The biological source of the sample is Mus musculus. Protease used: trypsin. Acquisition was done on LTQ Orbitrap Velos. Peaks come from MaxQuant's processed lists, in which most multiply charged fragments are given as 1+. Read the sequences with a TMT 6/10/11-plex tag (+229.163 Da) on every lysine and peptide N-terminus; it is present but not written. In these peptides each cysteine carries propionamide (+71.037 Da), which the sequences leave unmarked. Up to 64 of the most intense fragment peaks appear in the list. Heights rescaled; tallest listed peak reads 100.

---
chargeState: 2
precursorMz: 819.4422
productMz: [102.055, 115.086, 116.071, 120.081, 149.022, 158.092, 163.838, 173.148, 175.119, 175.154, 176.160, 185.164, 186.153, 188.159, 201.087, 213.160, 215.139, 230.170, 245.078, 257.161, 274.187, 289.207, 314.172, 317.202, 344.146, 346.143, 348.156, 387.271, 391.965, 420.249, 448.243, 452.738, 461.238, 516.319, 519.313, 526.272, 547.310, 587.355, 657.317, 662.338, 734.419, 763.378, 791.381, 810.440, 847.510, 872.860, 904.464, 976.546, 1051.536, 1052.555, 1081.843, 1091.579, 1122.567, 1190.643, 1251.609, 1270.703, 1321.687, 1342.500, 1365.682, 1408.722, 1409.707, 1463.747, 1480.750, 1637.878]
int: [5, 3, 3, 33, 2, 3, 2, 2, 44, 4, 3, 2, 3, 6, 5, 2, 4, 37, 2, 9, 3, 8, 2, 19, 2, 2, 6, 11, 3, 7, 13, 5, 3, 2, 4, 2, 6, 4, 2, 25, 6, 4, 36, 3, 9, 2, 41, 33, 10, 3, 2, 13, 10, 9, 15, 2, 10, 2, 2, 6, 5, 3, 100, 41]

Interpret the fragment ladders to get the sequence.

Precursor record: m/z 819.4422 | charge 2+ | neutral mass 1636.870 Da.

y ladder from the C-terminus, baseline water + proton = 19.018:
y1 175.119: +156.101 = R
y2 274.187: +99.068 = V
y3 387.271: +113.084 = L/I
y4 516.319: +129.048 = E
y5 587.355: +71.036 = A
y6 734.419: +147.064 = F
y7 847.510: +113.091 = L/I
y8 976.546: +129.036 = E
y9 1091.579: +115.033 = D
y10 1190.643: +99.064 = V
y11 1321.687: +131.044 = M
Subtract the last y ion from the whole peptide (MH+): 316.19 = S with the terminal +229.16

With a proton (1.007) as the starting point, the b ladder from the N-terminus reads:
b1 317.202: +316.195 = S with the terminal +229.16
b2 448.243: +131.041 = M
b3 547.310: +99.067 = V
b4 662.338: +115.028 = D
b5 791.381: +129.043 = E
b6 904.464: +113.083 = L/I
b7 1051.536: +147.072 = F
b8 1122.567: +71.031 = A
b9 1251.609: +129.042 = E
The gap from the last b ion to the whole peptide (MH+, less water) is 368.26, which corresponds to a gap (residues unknown)

The peptide that matches is SMVDELFAEIVR, with a calculated mass of 1636.870 Da. The mass differences alone cannot distinguish L from I.

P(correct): 99%
Peak annotations:
- immonium E, 102.06
- immonium F, 120.08
- y1-NH3, 158.09
- y1, 175.12
- int IV-CO, 185.16
- int AE, 201.09
- int IV, 213.16
- tag ion, 230.17
- int DE, 245.08
- y2-NH3, 257.16
- y2, 274.19
- a1, 289.21
- int AEI, 314.17
- b1, 317.20
- int VDE, 344.15
- int MVD, 346.14
- int FAE, 348.16
- y3, 387.27
- a2, 420.25
- b2, 448.24
- int ELFA, 461.24
- y4, 516.32
- a3, 519.31
- b3, 547.31
- y5, 587.36
- b4, 662.34
- y6, 734.42
- b5, 791.38
- parent-H2O++, 810.44
- y7, 847.51
- b6, 904.46
- y8, 976.55
- b7, 1051.54
- y9, 1091.58
- b8, 1122.57
- y10, 1190.64
- b9, 1251.61
- y11, 1321.69
- parent, 1637.88